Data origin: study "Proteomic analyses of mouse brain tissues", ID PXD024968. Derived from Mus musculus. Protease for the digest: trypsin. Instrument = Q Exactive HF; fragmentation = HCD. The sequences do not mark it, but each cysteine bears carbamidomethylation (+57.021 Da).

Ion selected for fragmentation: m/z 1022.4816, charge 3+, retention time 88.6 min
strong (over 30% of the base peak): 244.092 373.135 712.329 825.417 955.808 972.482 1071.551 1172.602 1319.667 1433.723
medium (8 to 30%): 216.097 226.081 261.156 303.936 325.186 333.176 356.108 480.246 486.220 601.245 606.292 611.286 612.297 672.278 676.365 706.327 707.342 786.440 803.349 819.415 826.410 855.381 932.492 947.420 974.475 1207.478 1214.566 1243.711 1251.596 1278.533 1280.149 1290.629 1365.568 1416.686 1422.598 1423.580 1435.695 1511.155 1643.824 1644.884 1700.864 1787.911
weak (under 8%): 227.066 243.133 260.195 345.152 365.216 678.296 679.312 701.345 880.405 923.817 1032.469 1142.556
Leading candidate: NEELDAM[Oxidation]MKEASGPINFTVFLTMFGEK
Assignment confidence: low
Runners-up: NEELDAMM[Oxidation]KEASGPINFTVFLTMFGEK - low
Fragment ions for the leading candidate:
* 333.176 = y3+
* 480.246 = y4+
* 611.286 = y5+
* 712.329 = y6+
* 825.417 = y7+
* 972.482 = y8+
* 1071.551 = y9+
* 1172.602 = y10+
* 1319.667 = y11+
* 1433.723 = y12+
* 1643.824 = y14+
* 1700.864 = y15+
* 1787.911 = y16+
* 1290.629 = y23++
* 244.092 = b2+
* 373.135 = b3+
* 486.220 = b4+
* 601.245 = b5+
* 672.278 = b6+
* 1207.478 = b10+
* 1278.533 = b11+
* 1365.568 = b12+
* 1422.598 = b13+
* 947.420 = b17++
* 1416.686 = y12-NH3+
* 226.081 = b2-H2O+
* 227.066 = b2-NH3+
* 356.108 = b3-NH3+
* 216.097 = a2+
* 243.133 = int. EL
* 325.186 = int. PIN